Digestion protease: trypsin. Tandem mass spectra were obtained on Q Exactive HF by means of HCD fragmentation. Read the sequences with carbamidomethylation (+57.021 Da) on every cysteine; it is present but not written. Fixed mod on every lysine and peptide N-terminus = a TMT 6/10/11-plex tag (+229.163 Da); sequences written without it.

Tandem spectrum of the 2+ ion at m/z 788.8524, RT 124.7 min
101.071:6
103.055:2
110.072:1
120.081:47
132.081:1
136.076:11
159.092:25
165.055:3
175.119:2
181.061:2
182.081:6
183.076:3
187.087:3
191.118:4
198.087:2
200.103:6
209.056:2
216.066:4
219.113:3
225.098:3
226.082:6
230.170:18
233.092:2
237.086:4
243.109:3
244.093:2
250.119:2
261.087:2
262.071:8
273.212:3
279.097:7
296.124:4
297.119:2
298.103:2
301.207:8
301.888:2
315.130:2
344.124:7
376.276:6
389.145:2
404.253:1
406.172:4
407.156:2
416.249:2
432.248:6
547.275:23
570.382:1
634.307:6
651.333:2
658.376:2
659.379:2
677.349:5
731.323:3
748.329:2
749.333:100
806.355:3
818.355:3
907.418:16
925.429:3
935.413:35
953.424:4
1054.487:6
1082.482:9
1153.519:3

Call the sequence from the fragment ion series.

Precursor m/z 788.8524, charge 2+, neutral mass 1575.690 Da.

Start at 1.007 (a proton) and follow the b series from the N-terminus:
b1 301.207: +300.200 = A with the terminal +229.16
b2 432.248: +131.041 = M
b3 547.275: +115.027 = D
b4 634.307: +87.032 = S
b5 749.333: +115.026 = D
b6 935.413: +186.080 = W
b7 1082.482: +147.069 = F
b8 1153.519: +71.037 = A
Subtracting water and the last b ion from MH+: 405.17 = a gap (residues unknown)

These singly charged ions give only part of the sequence: AMDSDWFA<405.17>.

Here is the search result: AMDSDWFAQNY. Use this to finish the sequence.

- QNY: calculated 405.165, observed 405.17
Total: 1575.687 Da calculated, 1575.690 Da from the precursor.

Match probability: 0.99
Annotated peaks:
| m/z | ion |
|---|---|
| 749.333 | b5 |
| 120.081 | immonium F |
| 935.413 | b6 |
| 159.092 | immonium W |
| 547.275 | b3 |
| 230.170 | cleaved tag |
| 907.418 | a6 |
| 136.076 | immonium Y |
| 1082.482 | b7 |
| 301.207 | b1 |
| 279.097 | y2-NH3 |
| 200.103 | AQ internal |
| 182.081 | y1 |
| 634.307 | b4 |
| 1054.487 | a7 |
| 432.248 | b2 |
| 101.071 | immonium Q |
| 296.124 | y2 |
| 406.172 | y3-H2O |
| 191.118 | FA-CO internal |
| 731.323 | b5-H2O |
| 219.113 | FA internal |
| 273.212 | a1 |
| 1153.519 | b8 |
| 243.109 | QN internal |
| 389.145 | SDW internal |
| 407.156 | y3-NH3 |
| 404.253 | a2 |